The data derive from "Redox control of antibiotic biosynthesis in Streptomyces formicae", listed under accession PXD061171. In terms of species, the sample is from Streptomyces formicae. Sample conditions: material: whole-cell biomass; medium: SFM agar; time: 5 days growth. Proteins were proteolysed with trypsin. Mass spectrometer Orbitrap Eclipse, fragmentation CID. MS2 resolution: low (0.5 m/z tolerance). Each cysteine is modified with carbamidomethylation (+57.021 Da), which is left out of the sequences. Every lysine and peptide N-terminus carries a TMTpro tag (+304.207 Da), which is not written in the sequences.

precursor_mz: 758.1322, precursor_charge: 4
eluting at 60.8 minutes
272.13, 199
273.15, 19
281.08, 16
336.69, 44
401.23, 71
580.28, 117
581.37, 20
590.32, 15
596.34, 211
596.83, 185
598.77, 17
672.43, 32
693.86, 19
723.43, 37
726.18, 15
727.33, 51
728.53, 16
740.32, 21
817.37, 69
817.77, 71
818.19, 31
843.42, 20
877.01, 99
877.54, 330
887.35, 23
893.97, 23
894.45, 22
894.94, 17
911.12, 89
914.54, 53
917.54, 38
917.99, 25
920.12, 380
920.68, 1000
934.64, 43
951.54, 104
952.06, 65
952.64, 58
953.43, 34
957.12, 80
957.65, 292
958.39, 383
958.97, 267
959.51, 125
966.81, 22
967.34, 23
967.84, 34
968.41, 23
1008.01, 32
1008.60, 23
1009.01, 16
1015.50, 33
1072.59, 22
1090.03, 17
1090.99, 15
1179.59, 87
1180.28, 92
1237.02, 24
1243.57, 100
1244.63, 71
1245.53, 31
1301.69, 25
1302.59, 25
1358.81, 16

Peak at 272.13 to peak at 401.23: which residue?
The distance between the peaks is 129.10, which fits the residue mass of glutamate (E), 129.04.

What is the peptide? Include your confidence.
* CDFCQIDTGKPQALDRDEPR 0.99

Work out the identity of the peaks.
272.13,y2
336.69,y5(2+)
401.23,y3
580.28,b2
581.37,b2 13C
596.34,y13(3+)
672.43,y5
727.33,b3
728.53,b3 13C
843.42,y12(2+)
877.54,b17(3+)
887.35,b4
893.97,y13(2+)
917.54,b10(2+)
920.12,b18(3+)
951.54,y14(2+)
957.12,b11-H2O(2+)
1008.01,y15(2+)
1015.50,b5
1179.59,b15(2+) or y10-NH3
1243.57,b7
1244.63,b7 13C

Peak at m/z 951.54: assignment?
m/z 951.54 corresponds to y14(2+), i.e. the last 14 residues (DTGKPQALDRDEPR), charge 2+.

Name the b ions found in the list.
b2, b3, b4, b5, b7, b10, b17 and b18.

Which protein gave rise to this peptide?
Lipoyl synthase (lipA, A0ABY3WSX5), residues 86 to 105.